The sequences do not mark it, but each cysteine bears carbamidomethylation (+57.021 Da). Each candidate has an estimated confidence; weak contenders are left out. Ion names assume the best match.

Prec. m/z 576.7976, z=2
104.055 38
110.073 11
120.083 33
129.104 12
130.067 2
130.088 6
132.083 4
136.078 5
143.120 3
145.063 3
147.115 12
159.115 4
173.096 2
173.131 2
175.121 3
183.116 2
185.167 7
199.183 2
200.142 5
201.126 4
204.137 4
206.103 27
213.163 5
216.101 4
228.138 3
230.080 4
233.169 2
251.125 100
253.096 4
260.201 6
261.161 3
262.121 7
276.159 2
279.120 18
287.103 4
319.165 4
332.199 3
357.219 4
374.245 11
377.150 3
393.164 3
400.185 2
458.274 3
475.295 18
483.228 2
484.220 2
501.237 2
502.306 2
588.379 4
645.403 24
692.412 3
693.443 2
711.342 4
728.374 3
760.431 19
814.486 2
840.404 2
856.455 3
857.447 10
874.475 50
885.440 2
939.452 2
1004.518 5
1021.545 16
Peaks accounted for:
147.115	y1
260.201	y2
374.245	y3
475.295	y4
588.379	y5
645.403	y6
760.431	y7
874.475	y8
1021.545	y9
279.120	b2
393.164	b3
129.104	y1-H2O
130.088	y1-NH3
357.219	y3-NH3
857.447	y8-NH3
1004.518	y9-NH3
251.125	a2
200.142	internal NL-CO
216.101	internal TN
228.138	internal NL
230.080	internal ND
262.121	internal FN
287.103	internal NDG
377.150	internal FND
400.185	internal NDGL
104.055	imm. M
120.083	imm. F
First choice: MFNDGLTNLK
Probability correct: 0.99
PTMs: none
Molecular formula: C50H81N13O16S
Calculated monoisotopic mass: 1151.5645 Da
Precursor mass error: +14.0 ppm
Intensity explained: 74%
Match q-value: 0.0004
Observed mass: 1151.581 Da

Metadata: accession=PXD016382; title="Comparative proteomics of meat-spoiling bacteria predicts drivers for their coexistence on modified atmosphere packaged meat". Sample conditions: material: bacterial cells; medium: meat simulation medium; time: exponential growth phase. The peptides result from digestion with trypsin. Spectra were recorded on Q Exactive HF-X using HCD fragmentation.